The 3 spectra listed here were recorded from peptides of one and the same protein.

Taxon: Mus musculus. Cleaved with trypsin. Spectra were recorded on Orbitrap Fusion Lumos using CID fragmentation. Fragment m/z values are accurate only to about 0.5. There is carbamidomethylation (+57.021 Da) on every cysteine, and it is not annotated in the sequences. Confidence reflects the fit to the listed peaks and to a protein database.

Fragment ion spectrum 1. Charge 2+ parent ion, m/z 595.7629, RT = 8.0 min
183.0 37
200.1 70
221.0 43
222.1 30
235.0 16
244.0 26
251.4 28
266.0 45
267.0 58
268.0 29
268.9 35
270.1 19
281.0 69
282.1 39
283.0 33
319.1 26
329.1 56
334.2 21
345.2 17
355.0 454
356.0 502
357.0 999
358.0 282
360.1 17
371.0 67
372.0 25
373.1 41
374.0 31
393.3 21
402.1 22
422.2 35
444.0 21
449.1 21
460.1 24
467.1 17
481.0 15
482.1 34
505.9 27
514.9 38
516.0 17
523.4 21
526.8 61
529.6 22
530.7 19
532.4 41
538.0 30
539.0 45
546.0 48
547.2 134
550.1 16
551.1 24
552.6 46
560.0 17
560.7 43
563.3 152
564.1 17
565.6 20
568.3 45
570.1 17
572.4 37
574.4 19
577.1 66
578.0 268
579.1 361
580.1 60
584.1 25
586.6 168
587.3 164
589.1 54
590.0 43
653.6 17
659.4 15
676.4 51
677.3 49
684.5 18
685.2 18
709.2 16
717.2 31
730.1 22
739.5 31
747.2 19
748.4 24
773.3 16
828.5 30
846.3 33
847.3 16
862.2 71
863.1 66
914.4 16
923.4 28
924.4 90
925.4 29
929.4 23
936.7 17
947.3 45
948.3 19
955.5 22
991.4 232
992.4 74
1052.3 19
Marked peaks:
- 244.0: y2
- 676.4: y6
- 991.4: y9
- 200.1: b2
- 329.1: b3
- 444.0: b4
- 717.2: b7
- 846.3: b8
- 947.3: b9
- 183.0: b2-17
- 584.1: b6-18
- 929.4: b9-18
- 586.6: prec-18^2+
- 847.3: b8 13C
- 948.3: b9 13C
- 992.4: y9 13C
Candidate: AQEDASDETPK 0.99

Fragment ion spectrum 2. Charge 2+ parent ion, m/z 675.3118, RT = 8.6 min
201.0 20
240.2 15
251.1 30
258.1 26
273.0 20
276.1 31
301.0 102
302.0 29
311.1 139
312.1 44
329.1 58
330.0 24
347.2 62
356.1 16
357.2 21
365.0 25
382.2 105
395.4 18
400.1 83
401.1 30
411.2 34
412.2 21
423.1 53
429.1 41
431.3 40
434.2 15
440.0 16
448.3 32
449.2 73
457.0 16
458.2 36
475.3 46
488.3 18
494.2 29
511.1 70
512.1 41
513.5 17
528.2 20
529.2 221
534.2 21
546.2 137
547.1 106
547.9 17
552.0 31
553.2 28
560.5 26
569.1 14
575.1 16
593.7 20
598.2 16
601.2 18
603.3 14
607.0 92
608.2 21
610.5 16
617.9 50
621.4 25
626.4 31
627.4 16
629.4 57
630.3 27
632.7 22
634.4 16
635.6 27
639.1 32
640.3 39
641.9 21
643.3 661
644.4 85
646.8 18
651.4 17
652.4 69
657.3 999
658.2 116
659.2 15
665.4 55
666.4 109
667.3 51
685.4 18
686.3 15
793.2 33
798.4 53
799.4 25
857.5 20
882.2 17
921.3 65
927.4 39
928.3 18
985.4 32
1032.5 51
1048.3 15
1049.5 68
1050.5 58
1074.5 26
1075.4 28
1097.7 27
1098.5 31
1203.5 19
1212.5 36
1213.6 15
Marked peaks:
- 276.1: y2
- 423.1: y3
- 665.4: y5
- 921.3: y7
- 1049.5: y8
- 1212.5: y9
- 607.0: y9^2+
- 301.0: b2
- 429.1: b3
- 798.4: b6
- 400.1: b6^2+
- 927.4: b7
- 1074.5: b8
- 1203.5: b9
- 258.1: y2-18
- 534.2: y4-18
- 1032.5: y8-17
- 411.2: b3-18
- 529.2: a4
- 657.3: a5
- 666.4: prec-18^2+
- 799.4: b6 13C
- 928.3: b7 13C
- 1213.6: y9 13C
Candidate: HYQQQIEM(ox)EK 0.99

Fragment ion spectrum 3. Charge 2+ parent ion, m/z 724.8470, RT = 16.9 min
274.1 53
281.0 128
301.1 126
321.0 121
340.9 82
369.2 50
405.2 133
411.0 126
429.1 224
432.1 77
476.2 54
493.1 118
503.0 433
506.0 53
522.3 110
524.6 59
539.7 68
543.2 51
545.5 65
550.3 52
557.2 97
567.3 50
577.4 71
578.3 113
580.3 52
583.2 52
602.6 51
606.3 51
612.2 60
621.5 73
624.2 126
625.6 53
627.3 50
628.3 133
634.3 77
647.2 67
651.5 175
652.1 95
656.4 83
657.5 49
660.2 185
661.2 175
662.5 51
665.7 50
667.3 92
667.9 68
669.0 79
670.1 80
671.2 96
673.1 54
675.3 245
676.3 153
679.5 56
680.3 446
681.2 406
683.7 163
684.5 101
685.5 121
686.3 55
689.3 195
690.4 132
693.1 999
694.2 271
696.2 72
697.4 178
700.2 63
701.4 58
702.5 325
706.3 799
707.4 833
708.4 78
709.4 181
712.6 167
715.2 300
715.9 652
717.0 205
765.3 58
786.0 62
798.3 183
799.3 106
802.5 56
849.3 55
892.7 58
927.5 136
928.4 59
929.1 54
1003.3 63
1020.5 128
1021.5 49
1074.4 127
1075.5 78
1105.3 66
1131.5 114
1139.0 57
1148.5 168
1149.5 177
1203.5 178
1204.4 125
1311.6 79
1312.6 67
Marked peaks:
- 522.3: y4
- 1020.5: y8
- 1148.5: y9
- 1311.6: y10
- 656.4: y10^2+
- 301.1: b2
- 429.1: b3
- 557.2: b4
- 798.3: b6
- 927.5: b7
- 1074.4: b8
- 1203.5: b9
- 634.3: y5-17
- 1003.3: y8-17
- 1131.5: y9-17
- 667.3: b5-18
- 715.9: prec-18^2+
- 799.3: b6 13C
- 928.4: b7 13C
- 1021.5: y8 13C
- 1075.5: b8 13C
- 1204.4: b9 13C
- 1312.6: y10 13C
Candidate: HYQQQIEM(ox)EKV 0.99

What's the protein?
Sushi domain containing 5 (Susd5, G3UW60).

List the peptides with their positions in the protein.
AQEDASDETPK (232-242), HYQQQIEMEK (609-618), HYQQQIEMEKV (609-619).

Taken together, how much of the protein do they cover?
22 of 619 amino acid residues (4%).